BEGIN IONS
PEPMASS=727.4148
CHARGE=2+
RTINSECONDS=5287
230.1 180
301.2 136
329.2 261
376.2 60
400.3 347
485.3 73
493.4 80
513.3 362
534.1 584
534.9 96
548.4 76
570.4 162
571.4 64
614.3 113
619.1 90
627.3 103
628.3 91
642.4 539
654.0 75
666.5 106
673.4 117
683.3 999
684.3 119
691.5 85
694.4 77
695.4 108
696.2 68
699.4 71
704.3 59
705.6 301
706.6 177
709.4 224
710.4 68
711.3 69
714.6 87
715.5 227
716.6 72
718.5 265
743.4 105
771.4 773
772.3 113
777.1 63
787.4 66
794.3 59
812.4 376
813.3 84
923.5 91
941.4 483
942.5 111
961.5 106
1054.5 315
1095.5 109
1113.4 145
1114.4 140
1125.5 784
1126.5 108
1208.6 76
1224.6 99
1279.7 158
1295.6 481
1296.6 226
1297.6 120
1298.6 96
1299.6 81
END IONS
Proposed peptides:
1. [TMT6plex]-VAIEEP[Oxidation]GPGLAR: 60%
2. [TMT6plex]-VAIEEPGP[Oxidation]GLAR: 25%
Protein match: Collagen alpha-1(VII) chain (Col7a1, Q63870)
Position in protein: 2085-2096
Peak labels (best match):
y6 570.4
y7 683.3
y8 812.4
y9 941.4
y10 1054.5
y11 1125.5
b1 329.2
b2 400.3
b4 642.4
b5 771.4
b9 1095.5
b10 1208.6
b11 1279.7
y8-H2O 794.3
b7-H2O 923.5
a1 301.2
a3 485.3
a4 614.3
a5 743.4
y5 or b3 513.3
parent-H2O^2 718.5
y6+i 571.4
y7+i 684.3
b5+i 772.3
y8+i 813.3
y9+i 942.5
y11+i 1126.5

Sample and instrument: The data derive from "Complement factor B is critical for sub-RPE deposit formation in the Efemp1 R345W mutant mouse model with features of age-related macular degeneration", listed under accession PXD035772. Sample: Mus musculus. Whole eyes minus lens; reduction, alkylation, ethanol-chloroform precipitation, trypsin digestion, TMT11 labelling, pooled, high-pH reversed-phase fractionation into 12 fractions, SPS-MS3 on Orbitrap Fusion Lumos. Peptides were produced with trypsin as the protease. Note that the data were acquired on Orbitrap Fusion Lumos with CID fragmentation. Fragment m/z values are accurate only to about 0.5.